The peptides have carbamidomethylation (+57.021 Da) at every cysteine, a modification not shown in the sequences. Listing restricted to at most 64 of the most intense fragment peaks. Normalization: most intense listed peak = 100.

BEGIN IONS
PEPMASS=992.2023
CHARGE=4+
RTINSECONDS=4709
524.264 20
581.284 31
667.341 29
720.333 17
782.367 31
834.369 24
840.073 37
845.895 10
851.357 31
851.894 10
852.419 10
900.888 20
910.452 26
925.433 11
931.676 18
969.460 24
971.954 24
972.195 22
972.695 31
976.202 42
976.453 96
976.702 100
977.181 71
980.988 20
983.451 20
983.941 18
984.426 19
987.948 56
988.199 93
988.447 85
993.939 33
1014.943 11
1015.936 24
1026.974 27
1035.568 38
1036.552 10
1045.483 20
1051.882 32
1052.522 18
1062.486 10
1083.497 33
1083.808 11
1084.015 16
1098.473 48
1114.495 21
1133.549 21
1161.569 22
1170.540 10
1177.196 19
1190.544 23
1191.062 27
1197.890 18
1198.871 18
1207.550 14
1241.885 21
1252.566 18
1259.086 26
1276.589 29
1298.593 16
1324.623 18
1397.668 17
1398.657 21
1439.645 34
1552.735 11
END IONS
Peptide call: SGVMSEKDHM(ox)VTMHDVLDAQWLYDNHKDESYLR
Confidence: toss-up, 60%
Not ruled out: SGVMSEKDHMVTM(ox)HDVLDAQWLYDNHKDESYLR, long shot, 25%; SGVM(ox)SEKDHMVTMHDVLDAQWLYDNHKDESYLR, long shot, 15%
Source protein: H/ACA ribonucleoprotein complex subunit DKC1 (DKC1, O60832)
Location: 251-283
Organism: Homo sapiens
Observed mass: 3964.780 Da
Annotated peaks, assuming the first:
mz,ion
667.34,y5+
782.37,y6+
910.45,y7+
524.26,y8++
1161.57,y9+
581.28,y9++
1276.59,y10+
1439.65,y11+
720.33,y11++
1552.74,y12+
969.46,y15++
1026.97,y16++
1083.50,y17++
1190.54,y19++
1259.09,y20++
1324.62,y21++
1197.89,y29+++
834.37,b8+
851.36,b15++
900.89,b16++
1014.94,b18++
1114.50,b20++
1207.55,b21++
925.43,y14-NH3++
976.20,prec-CH4SO++++
987.95,prec-NH3++++
976.45,prec-CH4SO++++ M+1
976.70,prec-CH4SO++++ M+2
988.20,prec-NH3++++ M+1
988.45,prec-NH3++++ M+2

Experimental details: Organism of origin: Homo sapiens. The protease here was trypsin. Which fragmentation method? HCD.